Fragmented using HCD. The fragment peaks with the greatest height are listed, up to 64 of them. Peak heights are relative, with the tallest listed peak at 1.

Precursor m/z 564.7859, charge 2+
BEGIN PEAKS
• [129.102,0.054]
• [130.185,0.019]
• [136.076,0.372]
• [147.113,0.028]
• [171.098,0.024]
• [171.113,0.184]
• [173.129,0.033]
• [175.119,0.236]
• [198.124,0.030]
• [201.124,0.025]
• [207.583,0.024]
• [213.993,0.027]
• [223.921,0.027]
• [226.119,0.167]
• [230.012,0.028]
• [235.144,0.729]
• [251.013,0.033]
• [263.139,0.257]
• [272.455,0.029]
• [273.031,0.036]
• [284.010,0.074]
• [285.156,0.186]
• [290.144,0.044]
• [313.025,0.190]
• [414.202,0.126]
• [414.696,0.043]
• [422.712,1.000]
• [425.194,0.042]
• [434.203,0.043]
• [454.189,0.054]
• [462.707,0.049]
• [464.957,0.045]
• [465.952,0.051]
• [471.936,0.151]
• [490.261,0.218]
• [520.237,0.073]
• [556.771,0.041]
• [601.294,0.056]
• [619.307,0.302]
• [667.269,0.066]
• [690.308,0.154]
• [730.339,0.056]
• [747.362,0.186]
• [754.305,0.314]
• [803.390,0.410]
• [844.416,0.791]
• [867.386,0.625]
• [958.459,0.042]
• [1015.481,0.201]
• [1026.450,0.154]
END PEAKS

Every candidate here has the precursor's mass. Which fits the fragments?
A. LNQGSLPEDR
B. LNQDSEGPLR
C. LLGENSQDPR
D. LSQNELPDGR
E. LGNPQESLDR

Option E, LGNPQESLDR.

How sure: 99%
Peak labels:
- y7²⁺, 422.71
- y7, 844.42
- y5, 619.31
- y1, 175.12
- y4, 490.26
- y9, 1015.48
- b3, 285.16
- y6, 747.36
- b2, 171.11
- PQ internal, 226.12
- y7-NH3²⁺, 414.20
- y6-NH3, 730.34
- y5-H2O, 601.29
- y2, 290.14
- y8, 958.46
- SL-CO internal, 173.13
- PQ-CO internal, 198.12
- SL internal, 201.12
Probably mixed in: YVLSM[+15.9949]SEER, charge 2, m/z 565.26; its peaks: b2 263.14, y4 520.24, y5 667.27, y6 754.31, y7 867.39